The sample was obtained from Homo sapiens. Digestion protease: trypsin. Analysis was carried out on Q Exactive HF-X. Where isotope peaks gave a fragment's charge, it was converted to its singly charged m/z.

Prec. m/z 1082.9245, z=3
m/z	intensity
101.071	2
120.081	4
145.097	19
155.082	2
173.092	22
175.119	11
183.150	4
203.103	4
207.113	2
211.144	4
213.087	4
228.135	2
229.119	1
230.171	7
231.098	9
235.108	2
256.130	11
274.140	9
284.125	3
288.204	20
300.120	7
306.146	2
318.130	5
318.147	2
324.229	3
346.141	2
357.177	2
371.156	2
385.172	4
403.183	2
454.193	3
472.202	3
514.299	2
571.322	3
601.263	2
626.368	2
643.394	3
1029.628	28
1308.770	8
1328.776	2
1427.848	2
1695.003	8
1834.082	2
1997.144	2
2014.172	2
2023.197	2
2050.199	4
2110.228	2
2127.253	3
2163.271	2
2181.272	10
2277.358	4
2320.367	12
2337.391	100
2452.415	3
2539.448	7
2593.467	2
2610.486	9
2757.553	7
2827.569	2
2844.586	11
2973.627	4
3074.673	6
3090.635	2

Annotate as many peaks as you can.
175.119 [y1 +R]; 288.204 [y2 +I]; 514.299 [y4 +PE]; 571.322 [y5 +G]; 1029.628 [y7 +TK(+229.16)]; 1328.776 [y10 +ALD]; 1427.848 [y11 +V]; 1695.003 [y14 +PVA]; 2014.172 [y16 +YR]; 2127.253 [y17 +L]; 2337.391 [y19 +PI]; 2452.415 [y20 +D]; 2539.448 [y21 +S]; 2610.486 [y22 +A]; 2757.553 [y23 +F]; 2844.586 [y24 +S]; 2973.627 [y25 +E]; 3074.673 [y26 +T]; 173.092 [b2 +TA]; 274.140 [b3 +T]; 403.183 [b4 +E]; 1834.082 [y15-NH3]; 1997.144 [y16-NH3]; 2110.228 [y17-NH3]; 2320.367 [y19-NH3]; 2593.467 [y22-NH3]; 2827.569 [y24-NH3]; 155.082 [b2-H2O]; 256.130 [b3-H2O]; 385.172 [b4-H2O]; 472.202 [b5-H2O]; 145.097 [a2]; 183.150 [PI-CO internal]; 203.103 [TE-CO internal]; 207.113 [SF-CO internal]; 211.144 [PI internal]; 213.087 [DP internal]; 229.119 [LD internal]; 231.098 [TE internal]; 235.108 [SF internal]; 284.125 [GPE internal]; 300.120 [SDP internal]; 306.146 [SFA internal]; 318.130 [TES internal]; 324.229 [PIL internal]; 371.156 [ASDP internal]; 643.394 [PILYR internal]; 120.081 [imm F]; 230.171 [tag ion]

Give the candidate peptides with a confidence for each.
- TATESFASDPILYRPVAVALDTK(+229.16)GPEIR (0.99)